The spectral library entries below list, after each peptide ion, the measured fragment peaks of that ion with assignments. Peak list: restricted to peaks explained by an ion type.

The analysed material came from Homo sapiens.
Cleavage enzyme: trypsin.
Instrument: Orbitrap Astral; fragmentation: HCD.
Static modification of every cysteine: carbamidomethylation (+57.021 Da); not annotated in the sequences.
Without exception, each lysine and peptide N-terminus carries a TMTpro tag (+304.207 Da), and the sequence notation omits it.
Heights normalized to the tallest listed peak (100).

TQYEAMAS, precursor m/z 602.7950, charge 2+
136.08   67.97 Y immonium
159.08   23.51 y2-H2O
175.09   11.96 int. AM-CO
177.09   17.05 y2
201.09   3.34 int. EA
203.09   7.42 int. AM
290.12   3.10 y3-H2O
293.11   21.94 int. YE
305.22   3.23 tag ion
364.15   2.54 int. YEA
406.26   15.66 b1
506.33   4.46 a2
516.31   8.69 b2-H2O
534.32   100.00 b2
669.39   6.87 a3
680.36   8.62 b3-NH3
697.38   52.88 b3
798.43   6.60 a4
826.42   58.30 b4
869.47   16.85 a5
897.46   79.10 b5
Match confidence: confident

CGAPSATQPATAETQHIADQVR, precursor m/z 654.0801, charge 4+
110.07   11.97 H immonium
157.10   13.20 int. PS-CO
167.08   21.55 int. PS-H2O
169.10   16.71 int. AP
175.12   26.03 y1
185.09   9.01 int. PS
230.11   7.53 int. TQ
251.15   7.21 int. HI
402.25   31.37 y3
465.25   9.80 b1
475.24   19.47 y8-NH3++
517.27   8.14 y4
522.26   32.32 b2
565.31   27.61 a3
588.31   40.99 y5
593.30   100.00 b3
649.57   11.40 precursor-H2O++++
674.34   11.49 y19+++
684.84   11.18 y12++
701.39   20.92 y6
720.36   13.54 y13++
759.38   8.26 b5-H2O
759.88   11.90 y14-H2O++
768.89   13.31 y14++
777.39   12.57 b5
824.40   13.35 y15-NH3++
832.92   10.19 y15++
838.45   29.91 y7
848.42   7.14 b6
966.51   14.18 y8
1011.00   7.21 y19++
1067.55   25.20 y9
1196.61   14.82 y10
1267.63   7.06 y11
Match confidence: confident

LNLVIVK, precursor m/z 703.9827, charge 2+
305.21   53.32 tag ion
327.20   37.88 int. NLV
390.30   36.12 a1
418.30   50.38 b1
451.32   94.64 y1
532.34   40.80 b2
550.39   82.45 y2
617.43   14.65 a3
645.43   67.93 b3
663.47   100.00 y3
716.50   24.45 a4
744.49   83.06 b4
744.53   16.44 y4-H2O
762.54   55.46 y4
857.58   51.42 b5
956.64   48.62 b6
989.67   33.73 y6
Match confidence: confident